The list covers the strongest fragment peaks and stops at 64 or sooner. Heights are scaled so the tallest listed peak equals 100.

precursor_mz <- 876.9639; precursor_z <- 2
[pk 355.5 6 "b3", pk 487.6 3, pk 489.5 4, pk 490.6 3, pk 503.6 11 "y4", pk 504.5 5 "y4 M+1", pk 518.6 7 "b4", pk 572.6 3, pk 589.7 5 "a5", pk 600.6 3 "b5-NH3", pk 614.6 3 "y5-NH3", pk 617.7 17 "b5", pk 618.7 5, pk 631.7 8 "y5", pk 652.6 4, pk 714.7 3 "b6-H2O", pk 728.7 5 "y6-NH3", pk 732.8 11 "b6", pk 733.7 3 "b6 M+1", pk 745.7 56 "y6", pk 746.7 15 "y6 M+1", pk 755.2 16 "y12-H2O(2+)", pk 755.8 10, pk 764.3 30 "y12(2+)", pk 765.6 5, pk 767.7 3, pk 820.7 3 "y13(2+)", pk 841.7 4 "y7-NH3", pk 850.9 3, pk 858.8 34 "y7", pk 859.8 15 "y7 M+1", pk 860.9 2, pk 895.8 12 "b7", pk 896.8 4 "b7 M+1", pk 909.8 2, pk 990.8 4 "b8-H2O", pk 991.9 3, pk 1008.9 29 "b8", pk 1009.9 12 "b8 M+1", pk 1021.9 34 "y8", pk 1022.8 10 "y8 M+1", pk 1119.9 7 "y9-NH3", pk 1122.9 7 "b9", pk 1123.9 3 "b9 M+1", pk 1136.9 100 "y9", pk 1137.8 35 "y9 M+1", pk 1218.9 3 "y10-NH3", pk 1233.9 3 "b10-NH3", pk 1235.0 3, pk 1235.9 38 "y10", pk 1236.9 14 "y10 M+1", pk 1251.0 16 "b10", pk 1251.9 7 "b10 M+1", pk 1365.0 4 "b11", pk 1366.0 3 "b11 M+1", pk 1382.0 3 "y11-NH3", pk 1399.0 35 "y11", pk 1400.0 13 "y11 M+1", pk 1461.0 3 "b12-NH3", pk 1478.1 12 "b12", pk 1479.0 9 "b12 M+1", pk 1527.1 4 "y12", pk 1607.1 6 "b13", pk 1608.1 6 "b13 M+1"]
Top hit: LLQYVDYINQNIEK (firm)
Mods: none
Precursor mass error: +2.2 ppm
Share of listed intensity explained: 93%
Bond coverage: 13 of 13
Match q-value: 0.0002
Source protein: Peptidase M20 dimerisation domain-containing protein (SELMODRAFT_114521, D8SDD4)
Position in protein: 302-315
Taxon: Selaginella moellendorffii
Neutral mass: 1751.913 Da

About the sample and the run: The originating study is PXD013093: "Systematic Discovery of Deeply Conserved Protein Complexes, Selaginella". Taxon: Selaginella moellendorffii. Sample conditions: run type: fraction series; material: green tissue; extract: native protein extract, size exclusion chromatography; fraction: SEC fraction 23. Protein digestion was performed with trypsin. Spectra were acquired on Orbitrap Fusion Lumos. Low-resolution MS/MS; allow 0.5 m/z on fragment masses.